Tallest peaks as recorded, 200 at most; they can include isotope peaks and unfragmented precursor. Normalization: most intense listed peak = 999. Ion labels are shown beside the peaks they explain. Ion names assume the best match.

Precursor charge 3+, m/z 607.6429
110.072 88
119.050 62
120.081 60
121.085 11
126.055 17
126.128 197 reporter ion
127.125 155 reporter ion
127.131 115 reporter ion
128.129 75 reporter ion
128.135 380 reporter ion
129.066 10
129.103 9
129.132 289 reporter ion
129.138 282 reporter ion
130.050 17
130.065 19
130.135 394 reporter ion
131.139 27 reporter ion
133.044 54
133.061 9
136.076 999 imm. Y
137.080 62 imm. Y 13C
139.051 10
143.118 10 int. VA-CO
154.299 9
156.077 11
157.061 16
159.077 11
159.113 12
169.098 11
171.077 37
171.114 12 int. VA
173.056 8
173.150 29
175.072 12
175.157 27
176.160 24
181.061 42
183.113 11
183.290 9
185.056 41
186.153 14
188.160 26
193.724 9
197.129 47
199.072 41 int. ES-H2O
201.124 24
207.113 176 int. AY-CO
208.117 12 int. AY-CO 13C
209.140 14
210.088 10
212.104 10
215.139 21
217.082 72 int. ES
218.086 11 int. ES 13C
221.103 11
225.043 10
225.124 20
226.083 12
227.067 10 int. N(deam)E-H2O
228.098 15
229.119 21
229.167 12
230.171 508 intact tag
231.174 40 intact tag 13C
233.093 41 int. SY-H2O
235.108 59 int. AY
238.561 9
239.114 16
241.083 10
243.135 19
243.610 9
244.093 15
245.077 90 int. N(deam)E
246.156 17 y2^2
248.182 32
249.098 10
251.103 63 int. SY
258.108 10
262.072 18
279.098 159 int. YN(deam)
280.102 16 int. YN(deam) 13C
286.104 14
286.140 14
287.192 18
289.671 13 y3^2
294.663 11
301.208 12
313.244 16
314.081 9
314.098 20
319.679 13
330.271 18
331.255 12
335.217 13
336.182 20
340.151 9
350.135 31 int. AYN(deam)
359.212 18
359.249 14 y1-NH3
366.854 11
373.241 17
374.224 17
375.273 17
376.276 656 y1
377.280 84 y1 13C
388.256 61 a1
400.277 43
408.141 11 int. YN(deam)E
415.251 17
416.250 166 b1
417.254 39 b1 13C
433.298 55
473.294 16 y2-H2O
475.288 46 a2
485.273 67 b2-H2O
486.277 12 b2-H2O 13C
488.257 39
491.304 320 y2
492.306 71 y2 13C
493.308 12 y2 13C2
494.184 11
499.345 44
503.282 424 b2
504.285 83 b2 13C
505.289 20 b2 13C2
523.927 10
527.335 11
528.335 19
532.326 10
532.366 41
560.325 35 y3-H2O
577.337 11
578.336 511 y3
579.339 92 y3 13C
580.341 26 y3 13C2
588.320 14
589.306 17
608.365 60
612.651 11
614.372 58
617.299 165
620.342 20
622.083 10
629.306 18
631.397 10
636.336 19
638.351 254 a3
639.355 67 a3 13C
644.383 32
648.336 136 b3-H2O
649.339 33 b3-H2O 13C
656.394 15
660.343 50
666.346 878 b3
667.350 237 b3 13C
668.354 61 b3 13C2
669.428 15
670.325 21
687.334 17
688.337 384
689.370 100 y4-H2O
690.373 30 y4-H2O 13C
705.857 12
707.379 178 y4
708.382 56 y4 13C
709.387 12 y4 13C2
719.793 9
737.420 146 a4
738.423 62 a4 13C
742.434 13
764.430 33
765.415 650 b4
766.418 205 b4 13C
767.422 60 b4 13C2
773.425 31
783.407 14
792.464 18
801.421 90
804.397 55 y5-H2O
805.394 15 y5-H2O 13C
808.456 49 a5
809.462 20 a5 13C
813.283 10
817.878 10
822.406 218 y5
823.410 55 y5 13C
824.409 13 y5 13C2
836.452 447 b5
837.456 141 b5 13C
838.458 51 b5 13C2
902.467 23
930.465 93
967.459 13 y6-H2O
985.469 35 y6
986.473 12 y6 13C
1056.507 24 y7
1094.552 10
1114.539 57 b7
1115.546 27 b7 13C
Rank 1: (tmt)-WSYVAYN(deam)ESDK(tmt) [high, 99%]
PTMs: a TMT 6/10/11-plex tag on the N-terminus, deamidation on N7 and a TMT 6/10/11-plex tag on K11
Elemental formula: C78[13C]8H123N15[15N]2O26
Calculated mass: 1819.9034 Da
Error: +1.9 ppm
Explained intensity: 79%
Cleavages seen: 10 of 10
Protein match: GPI inositol-deacylase (Pgap1, Q3UUQ7)
Position in protein: 357-367
Neutral mass: 1819.907 Da
Residues the ladder does not order: none

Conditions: Material from Mus musculus was analysed. Conditions of this sample: strain: C57BL/6J; material: pancreatic islets.